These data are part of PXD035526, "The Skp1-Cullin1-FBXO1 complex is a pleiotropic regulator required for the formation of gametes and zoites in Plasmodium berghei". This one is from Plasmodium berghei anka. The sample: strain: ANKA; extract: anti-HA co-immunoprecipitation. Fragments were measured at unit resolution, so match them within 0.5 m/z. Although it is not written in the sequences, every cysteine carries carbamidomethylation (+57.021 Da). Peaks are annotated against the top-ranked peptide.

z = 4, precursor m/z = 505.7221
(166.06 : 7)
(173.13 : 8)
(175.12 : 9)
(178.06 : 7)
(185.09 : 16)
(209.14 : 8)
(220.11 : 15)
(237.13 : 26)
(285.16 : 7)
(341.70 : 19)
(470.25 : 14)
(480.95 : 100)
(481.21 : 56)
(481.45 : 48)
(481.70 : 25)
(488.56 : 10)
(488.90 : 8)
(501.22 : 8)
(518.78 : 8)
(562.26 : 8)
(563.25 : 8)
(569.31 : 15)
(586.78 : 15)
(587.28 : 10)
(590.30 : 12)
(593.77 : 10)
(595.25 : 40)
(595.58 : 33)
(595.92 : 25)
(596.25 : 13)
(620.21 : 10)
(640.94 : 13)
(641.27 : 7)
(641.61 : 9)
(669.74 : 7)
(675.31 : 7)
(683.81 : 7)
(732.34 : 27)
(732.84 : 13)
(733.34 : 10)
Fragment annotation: {"y1 +R": 175.12, "y4 +QVS[+79.9663]": 569.31, "y5 +Y": 732.34, "b3 +IGN": 285.16, "b9^2+": 587.28, "b5-NH3": 562.26, "b10-H3PO4^2+": 595.58, "precursor-H3PO4^4+": 480.95}
First choice: IGNT[+79.9663]IRQFYDYQVS[+79.9663]R [0.65]; IGNTIRQFY[+79.9663]DYQVS[+79.9663]R [0.15]; IGNT[+79.9663]IRQFYDY[+79.9663]QVSR [0.10]; IGNTIRQFY[+79.9663]DY[+79.9663]QVSR [0.05]
Measured neutral mass: 2018.859 Da